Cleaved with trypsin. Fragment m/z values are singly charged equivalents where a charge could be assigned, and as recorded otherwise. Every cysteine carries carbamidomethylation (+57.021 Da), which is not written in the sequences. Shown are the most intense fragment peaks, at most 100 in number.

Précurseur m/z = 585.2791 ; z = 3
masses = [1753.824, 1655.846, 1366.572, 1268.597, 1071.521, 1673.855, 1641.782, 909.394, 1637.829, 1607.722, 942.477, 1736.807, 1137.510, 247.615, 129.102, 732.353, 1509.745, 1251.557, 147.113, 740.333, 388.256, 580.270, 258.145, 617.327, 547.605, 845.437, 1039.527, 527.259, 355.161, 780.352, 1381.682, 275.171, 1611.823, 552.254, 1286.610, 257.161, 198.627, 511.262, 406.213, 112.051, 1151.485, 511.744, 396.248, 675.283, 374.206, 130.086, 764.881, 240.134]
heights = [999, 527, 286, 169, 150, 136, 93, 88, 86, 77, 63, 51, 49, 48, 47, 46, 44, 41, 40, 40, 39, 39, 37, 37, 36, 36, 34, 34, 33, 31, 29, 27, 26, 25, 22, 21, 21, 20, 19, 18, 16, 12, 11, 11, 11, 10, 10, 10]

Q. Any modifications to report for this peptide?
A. Yes; phosphorylation on T3.

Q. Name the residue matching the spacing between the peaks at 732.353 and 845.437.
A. The gap amounts to 113.084; the matching residue is leucine or isoleucine (L/I) at residue mass 113.084.

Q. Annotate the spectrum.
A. 147.113: y(1) | 275.171: y(2) | 388.256: y(3) | 617.327: y(5) | 732.353: y(6) | 845.437: y(7) | 247.615: b(3)++ | 355.161: b(6)++ | 780.352: b(7) | 909.394: b(8) | 511.744: b(9)++ | 1137.510: b(10) | 1251.557: b(11) | 1366.572: b(12) | 740.333: b(13)++ | 1607.722: b(14) | 129.102: y(1)-H2O | 130.086: y(1)-NH3 | 257.161: y(2)-H2O | 258.145: y(2)-NH3 | 396.248: b(3)-H3PO4 | 198.627: b(3)-H3PO4++ | 406.213: b(8)-H3PO4++ | 1039.527: b(10)-H3PO4 | 1268.597: b(12)-H3PO4 | 675.283: b(12)-NH3++ | 1381.682: b(13)-H3PO4 | 1509.745: b(14)-H3PO4 | 1753.824: precursor

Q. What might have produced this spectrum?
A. RRT[Phospho]TGGAEIDNDLQK
Reliability: 90%
Other candidates: RRTT[Phospho]GGAEIDNDLQK (prob. 5%)
Positional isomers that this scan does not fully resolve.

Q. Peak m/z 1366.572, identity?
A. m/z 1366.572 is b(12): the first 12 residues (RRTTGGAEIDND), charge 1+.

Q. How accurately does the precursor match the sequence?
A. The deviation from the calculated m/z of 585.2791 is -0.1 ppm.

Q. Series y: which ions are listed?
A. y1, y2, y3, y5, y6 and y7.